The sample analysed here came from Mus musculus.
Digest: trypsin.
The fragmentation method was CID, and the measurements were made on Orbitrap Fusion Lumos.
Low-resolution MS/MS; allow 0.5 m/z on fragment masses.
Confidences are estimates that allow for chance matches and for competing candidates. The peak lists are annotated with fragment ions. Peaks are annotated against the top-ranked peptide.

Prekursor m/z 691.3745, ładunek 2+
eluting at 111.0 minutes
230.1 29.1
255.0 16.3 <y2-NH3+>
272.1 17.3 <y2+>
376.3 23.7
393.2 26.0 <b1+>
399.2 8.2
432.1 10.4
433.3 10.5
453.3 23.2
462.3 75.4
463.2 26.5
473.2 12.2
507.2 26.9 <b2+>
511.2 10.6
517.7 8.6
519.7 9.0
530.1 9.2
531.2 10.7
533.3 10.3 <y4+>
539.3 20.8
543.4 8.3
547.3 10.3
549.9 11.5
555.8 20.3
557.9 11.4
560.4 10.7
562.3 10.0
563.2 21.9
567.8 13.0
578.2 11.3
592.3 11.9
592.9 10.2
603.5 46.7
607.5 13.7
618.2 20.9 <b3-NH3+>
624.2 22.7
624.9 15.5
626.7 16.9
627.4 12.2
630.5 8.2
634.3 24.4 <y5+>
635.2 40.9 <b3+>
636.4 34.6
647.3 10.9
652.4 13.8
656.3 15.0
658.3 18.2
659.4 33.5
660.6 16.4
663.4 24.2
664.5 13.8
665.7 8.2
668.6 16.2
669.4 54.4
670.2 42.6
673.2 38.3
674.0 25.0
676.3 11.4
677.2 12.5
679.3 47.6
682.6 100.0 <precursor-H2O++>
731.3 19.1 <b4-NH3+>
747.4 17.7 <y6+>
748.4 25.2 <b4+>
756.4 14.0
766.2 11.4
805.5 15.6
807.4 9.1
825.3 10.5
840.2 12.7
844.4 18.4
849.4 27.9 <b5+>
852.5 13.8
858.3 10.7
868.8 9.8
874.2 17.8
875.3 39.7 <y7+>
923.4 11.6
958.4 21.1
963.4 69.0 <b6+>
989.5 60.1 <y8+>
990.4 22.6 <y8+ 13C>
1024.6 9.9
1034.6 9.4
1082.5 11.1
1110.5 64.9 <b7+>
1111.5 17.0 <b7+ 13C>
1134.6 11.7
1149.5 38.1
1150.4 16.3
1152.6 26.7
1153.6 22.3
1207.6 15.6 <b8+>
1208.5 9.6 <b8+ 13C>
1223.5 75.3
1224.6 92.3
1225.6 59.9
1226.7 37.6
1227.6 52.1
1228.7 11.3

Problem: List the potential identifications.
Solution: (+229.16)-YNQLTNFPR (almost certain)

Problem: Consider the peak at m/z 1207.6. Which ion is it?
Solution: Assignment for m/z 1207.6: b8+, i.e. the first 8 residues (YNQLTNFP), charge 1+.

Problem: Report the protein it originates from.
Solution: Keratocan (Kera, O35367), residues 272 to 280.

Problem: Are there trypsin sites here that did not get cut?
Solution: No missed sites.

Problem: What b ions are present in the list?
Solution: b1, b2, b3, b4, b5, b6, b7 and b8.